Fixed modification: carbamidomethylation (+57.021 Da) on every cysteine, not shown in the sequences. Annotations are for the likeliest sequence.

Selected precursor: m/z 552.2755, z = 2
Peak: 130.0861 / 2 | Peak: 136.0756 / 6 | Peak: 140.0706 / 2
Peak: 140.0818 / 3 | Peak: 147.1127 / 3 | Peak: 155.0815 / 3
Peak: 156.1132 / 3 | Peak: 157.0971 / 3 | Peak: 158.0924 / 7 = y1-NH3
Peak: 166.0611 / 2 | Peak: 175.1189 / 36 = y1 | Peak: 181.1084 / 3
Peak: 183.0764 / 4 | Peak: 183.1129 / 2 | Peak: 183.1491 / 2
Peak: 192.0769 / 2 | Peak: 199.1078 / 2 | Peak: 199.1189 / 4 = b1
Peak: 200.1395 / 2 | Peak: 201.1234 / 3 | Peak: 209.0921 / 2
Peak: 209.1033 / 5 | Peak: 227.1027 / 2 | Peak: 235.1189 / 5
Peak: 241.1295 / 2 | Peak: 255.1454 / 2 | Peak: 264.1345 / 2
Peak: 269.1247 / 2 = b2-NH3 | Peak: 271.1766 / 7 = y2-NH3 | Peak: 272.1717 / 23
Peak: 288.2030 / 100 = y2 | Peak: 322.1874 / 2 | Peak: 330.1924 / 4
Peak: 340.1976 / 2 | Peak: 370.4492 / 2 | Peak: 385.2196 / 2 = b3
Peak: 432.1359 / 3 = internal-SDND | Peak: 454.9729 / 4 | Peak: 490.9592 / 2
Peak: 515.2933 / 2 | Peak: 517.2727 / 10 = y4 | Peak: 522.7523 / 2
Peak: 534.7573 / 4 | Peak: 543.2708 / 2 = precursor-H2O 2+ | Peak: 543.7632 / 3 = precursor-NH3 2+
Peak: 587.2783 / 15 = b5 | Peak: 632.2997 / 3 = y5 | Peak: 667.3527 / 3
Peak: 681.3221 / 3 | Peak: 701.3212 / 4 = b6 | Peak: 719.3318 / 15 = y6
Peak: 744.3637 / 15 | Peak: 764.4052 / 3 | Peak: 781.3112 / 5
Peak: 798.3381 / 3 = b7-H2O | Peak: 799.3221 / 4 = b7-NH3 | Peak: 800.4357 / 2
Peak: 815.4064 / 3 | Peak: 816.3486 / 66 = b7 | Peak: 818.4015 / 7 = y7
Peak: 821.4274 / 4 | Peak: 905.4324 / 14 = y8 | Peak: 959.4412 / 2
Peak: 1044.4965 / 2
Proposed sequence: (ac)-RSVSDNDIR, 99%
Molecular formula: C43H74N16O18
Theoretical neutral mass: 1102.5367 Da
Precursor error: -0.2 ppm
Intensity explained: 66%
Precursor neutral mass: 1102.536 Da
Order taken from the database: none

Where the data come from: This sample is of Homo sapiens origin. Sample conditions: clinical group: histologically normal; time: fetal; material: heart; extract: SDS-PAGE gel protein fractionation; method: gel fractionation, LTQ Orbitrap Velos; fraction: 10. Digestion of the proteins employed trypsin. The technique used to fragment the peptides was HCD.